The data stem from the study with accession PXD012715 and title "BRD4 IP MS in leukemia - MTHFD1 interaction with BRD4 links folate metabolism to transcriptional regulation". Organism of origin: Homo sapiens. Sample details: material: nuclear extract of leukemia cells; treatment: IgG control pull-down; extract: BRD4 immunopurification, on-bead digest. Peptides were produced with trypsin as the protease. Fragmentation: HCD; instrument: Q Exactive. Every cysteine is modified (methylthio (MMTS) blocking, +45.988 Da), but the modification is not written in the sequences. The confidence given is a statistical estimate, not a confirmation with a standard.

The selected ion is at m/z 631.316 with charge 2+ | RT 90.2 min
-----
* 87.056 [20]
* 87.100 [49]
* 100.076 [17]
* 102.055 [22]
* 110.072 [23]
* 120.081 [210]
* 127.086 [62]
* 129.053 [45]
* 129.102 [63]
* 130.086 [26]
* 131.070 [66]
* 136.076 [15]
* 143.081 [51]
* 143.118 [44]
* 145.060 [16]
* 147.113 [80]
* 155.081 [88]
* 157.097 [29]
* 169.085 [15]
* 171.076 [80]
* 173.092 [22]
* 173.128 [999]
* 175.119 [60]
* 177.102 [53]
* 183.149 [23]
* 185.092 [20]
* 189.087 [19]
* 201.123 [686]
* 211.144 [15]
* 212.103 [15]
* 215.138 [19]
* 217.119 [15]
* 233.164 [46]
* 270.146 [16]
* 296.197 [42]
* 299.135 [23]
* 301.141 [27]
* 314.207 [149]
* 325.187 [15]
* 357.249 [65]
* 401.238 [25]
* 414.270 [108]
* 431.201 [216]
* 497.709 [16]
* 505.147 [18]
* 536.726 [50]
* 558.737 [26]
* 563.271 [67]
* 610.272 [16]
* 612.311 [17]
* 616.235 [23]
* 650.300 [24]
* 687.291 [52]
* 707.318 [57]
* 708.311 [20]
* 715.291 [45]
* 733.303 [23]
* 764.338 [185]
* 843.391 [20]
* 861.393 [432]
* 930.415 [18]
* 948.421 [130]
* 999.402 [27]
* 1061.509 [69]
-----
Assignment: SILSPGGSCGPIK, 99%
Chemical formula: C53H92N14O17S2; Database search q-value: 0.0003; Source protein: General transcription factor II-I (GTF2I, P78347); Residues whose order the peaks leave open: S1-I2, P11-I12
Labelled peaks: 147.113 (y1), 357.249 (y3), 414.270 (y4), 563.271 (y5), 650.300 (y6), 707.318 (y7), 764.338 (y8), 861.393 (y9), 431.201 (y9²⁺), 948.421 (y10), 1061.509 (y11), 201.123 (b2), 314.207 (b3), 401.238 (b4), 129.102 (y1-H2O), 130.086 (y1-NH3), 843.391 (y9-H2O), 930.415 (y10-H2O), 296.197 (b3-H2O), 173.128 (a2), 127.086 (internal PG-CO), 145.060 (internal GS), 155.081 (internal PG), 157.097 (internal SP-CO), 183.149 (internal PI-CO), 185.092 (internal SP), 211.144 (internal PI), 212.103 (internal PGG), 299.135 (internal SPGG)